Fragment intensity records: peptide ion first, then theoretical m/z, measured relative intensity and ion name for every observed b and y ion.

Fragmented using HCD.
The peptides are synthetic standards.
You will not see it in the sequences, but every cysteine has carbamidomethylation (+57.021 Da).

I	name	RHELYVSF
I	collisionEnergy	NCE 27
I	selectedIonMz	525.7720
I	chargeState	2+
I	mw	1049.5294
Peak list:
- 166.0863 : 490 y1
- 253.1183 : 929 y2
- 268.6506 : 60 b4²⁺
- 294.1673 : 30 b2
- 350.1823 : 350 b5²⁺
- 352.1867 : 50 y3
- 399.7165 : 210 b6²⁺
- 423.2099 : 70 b3
- 443.2325 : 260 b7²⁺
- 515.2500 : 10 y4
- 536.2939 : 310 b4
- 699.3573 : 869 b5
- 798.4257 : 999 b6
- 885.4577 : 240 b7

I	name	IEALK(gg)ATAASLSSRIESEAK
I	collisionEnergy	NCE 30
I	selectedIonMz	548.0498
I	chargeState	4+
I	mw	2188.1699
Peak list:
- 147.1128 : 130 y1
- 218.1499 : 290 y2
- 243.1339 : 589 b2
- 314.1711 : 290 b3
- 335.2001 : 30 b5²⁺
- 370.7187 : 20 b6²⁺
- 421.2425 : 30 b7²⁺
- 434.2245 : 80 y4
- 456.7611 : 30 b8²⁺
- 460.2458 : 40 y8²⁺
- 492.2797 : 10 b9²⁺
- 503.7618 : 240 y9²⁺
- 560.3038 : 210 y10²⁺
- 588.3146 : 310 y16³⁺
- 603.8199 : 739 y11²⁺
- 626.0093 : 260 y17³⁺
- 639.3384 : 999 y12²⁺
- 649.6884 : 320 y18³⁺
- 669.3930 : 50 b5
- 674.8570 : 899 y13²⁺
- 676.3512 : 60 y6
- 681.6954 : 20 b19³⁺
- 692.7026 : 110 y19³⁺
- 725.3808 : 669 y14²⁺
- 740.4301 : 70 b6
- 757.4203 : 20 b14²⁺
- 760.8994 : 879 y15²⁺
- 841.4778 : 30 b7
- 881.9683 : 230 y16²⁺
- 912.5149 : 30 b8
- 1006.5164 : 40 y9
- 1206.6324 : 20 y11

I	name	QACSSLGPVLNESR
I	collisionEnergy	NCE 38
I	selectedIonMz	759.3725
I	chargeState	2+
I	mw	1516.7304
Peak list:
- 175.1190 : 150 y1
- 200.1030 : 170 b2
- 262.1510 : 280 y2
- 360.1336 : 90 b3
- 391.1936 : 60 y3
- 505.2365 : 150 y4
- 618.3206 : 200 y5
- 717.3890 : 40 y6
- 814.4418 : 430 y7
- 871.4632 : 999 y8
- 984.5472 : 300 y9
- 1071.5793 : 250 y10
- 1158.6113 : 250 y11
- 1318.6420 : 190 y12

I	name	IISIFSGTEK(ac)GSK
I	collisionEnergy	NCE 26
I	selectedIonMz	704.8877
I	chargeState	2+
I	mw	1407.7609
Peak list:
- 147.1128 : 20 y1
- 227.1754 : 340 b2
- 234.1448 : 10 y2
- 291.1663 : 50 y3
- 314.2074 : 220 b3
- 427.2915 : 50 b4
- 461.2718 : 110 y4
- 491.7456 : 80 y9²⁺
- 548.2877 : 20 y10²⁺
- 574.3599 : 30 b5
- 590.3144 : 30 y5
- 591.8037 : 30 y11²⁺
- 648.3457 : 30 y12²⁺
- 691.3621 : 40 y6
- 748.3835 : 260 y7
- 835.4156 : 509 y8
- 982.4840 : 849 y9
- 1095.5681 : 160 y10
- 1182.6001 : 999 y11
- 1295.6842 : 30 y12

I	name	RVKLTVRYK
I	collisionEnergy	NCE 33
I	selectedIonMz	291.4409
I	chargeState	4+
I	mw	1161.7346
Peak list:
- 147.1128 : 200 y1
- 249.1815 : 90 b4²⁺
- 256.1768 : 869 b2
- 283.1765 : 80 y4²⁺
- 299.7054 : 50 b5²⁺
- 310.1761 : 170 y2
- 333.7003 : 190 y5²⁺
- 384.2718 : 589 b3
- 466.2773 : 509 y3
- 565.3456 : 809 y4
- 666.3933 : 999 y5
- 779.4774 : 70 y6

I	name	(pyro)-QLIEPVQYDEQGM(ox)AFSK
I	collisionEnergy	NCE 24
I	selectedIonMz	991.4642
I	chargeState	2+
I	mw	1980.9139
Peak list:
- 147.1128 : 20 y1
- 234.1448 : 100 y2
- 338.2074 : 140 b3
- 381.2133 : 60 y3
- 452.2504 : 60 y4
- 467.2500 : 90 b4
- 564.3028 : 40 b5
- 599.2858 : 30 y5
- 656.3073 : 90 y6
- 660.2823 : 50 y11²⁺
- 663.3712 : 90 b6
- 709.8165 : 10 y12²⁺
- 758.3428 : 999 y13²⁺
- 784.3658 : 40 y7
- 791.4298 : 20 b7
- 822.8641 : 180 y14²⁺
- 879.4062 : 20 y15²⁺
- 913.4084 : 40 y8
- 954.4931 : 50 b8
- 1028.4353 : 160 y9
- 1191.4987 : 250 y10
- 1319.5573 : 190 y11
- 1383.6427 : 20 b12
- 1418.6256 : 20 y12
- 1515.6785 : 170 y13

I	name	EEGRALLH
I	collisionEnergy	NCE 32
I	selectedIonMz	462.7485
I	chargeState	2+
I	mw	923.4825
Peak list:
- 156.0768 : 999 y1
- 269.1608 : 90 y2
- 333.7059 : 80 y6²⁺
- 398.2272 : 30 y7²⁺
- 453.2820 : 20 y4
- 472.2150 : 50 b4
- 543.2521 : 60 b5
- 656.3362 : 280 b6
- 666.4045 : 80 y6
- 769.4203 : 470 b7
- 795.4471 : 40 y7

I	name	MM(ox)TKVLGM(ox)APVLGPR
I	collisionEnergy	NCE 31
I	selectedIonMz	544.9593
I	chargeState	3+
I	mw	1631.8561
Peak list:
- 175.1190 : 30 y1
- 271.1765 : 10 y5²⁺
- 272.1717 : 30 y2
- 279.0832 : 90 b2
- 319.7029 : 390 y6²⁺
- 329.1932 : 170 y3
- 355.2214 : 10 y7²⁺
- 442.2773 : 400 y4
- 462.7212 : 100 b8²⁺
- 498.2398 : 90 b9²⁺
- 541.3456 : 180 y5
- 546.7662 : 10 b10²⁺
- 607.2942 : 30 b5
- 627.3735 : 40 y12²⁺
- 638.3984 : 999 y6
- 677.8974 : 180 y13²⁺
- 709.4355 : 220 y7
- 720.3783 : 30 b6
- 751.4151 : 150 y14²⁺
- 777.3997 : 60 b7
- 856.4709 : 30 y8
- 913.4924 : 90 y9
- 924.4351 : 40 b8
- 995.4722 : 90 b9
- 1026.5764 : 40 y10
- 1125.6449 : 30 y11

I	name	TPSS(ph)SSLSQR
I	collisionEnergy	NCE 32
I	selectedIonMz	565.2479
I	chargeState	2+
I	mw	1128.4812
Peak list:
- 175.1190 : 220 y1
- 199.1077 : 290 b2
- 286.1397 : 60 b3
- 303.1775 : 60 y2
- 390.2096 : 240 y3
- 503.2936 : 120 y4
- 514.7241 : 999 y9²⁺
- 590.3256 : 210 y5
- 677.3577 : 240 y6
- 844.3560 : 140 y7
- 931.3881 : 160 y8
- 1028.4408 : 30 y9

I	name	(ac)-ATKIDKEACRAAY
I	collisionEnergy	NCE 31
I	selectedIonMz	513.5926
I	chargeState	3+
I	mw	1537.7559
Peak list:
- 182.0812 : 599 y1
- 215.1026 : 100 b2
- 253.1183 : 90 y2
- 343.1976 : 90 b3
- 414.7267 : 220 b7²⁺
- 456.2816 : 150 b4
- 480.2565 : 150 y4
- 484.7346 : 330 y8²⁺
- 542.2480 : 370 y9²⁺
- 571.3086 : 260 b5
- 598.7900 : 949 y10²⁺
- 608.3112 : 50 b10²⁺
- 640.2872 : 490 y5
- 643.8297 : 120 b11²⁺
- 662.8375 : 659 y11²⁺
- 679.3483 : 330 b12²⁺
- 699.4036 : 80 b6
- 711.3243 : 999 y6
- 713.3614 : 549 y12²⁺
- 840.3669 : 470 y7
- 968.4619 : 80 y8
- 1083.4888 : 110 y9
- 1196.5729 : 50 y10

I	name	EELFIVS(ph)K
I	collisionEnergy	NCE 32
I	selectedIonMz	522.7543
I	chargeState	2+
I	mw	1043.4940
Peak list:
- 147.1128 : 859 y1
- 259.0925 : 999 b2
- 314.1112 : 470 y2
- 372.1765 : 150 b3
- 526.2637 : 589 y4
- 673.3320 : 579 y5
- 786.4161 : 300 y6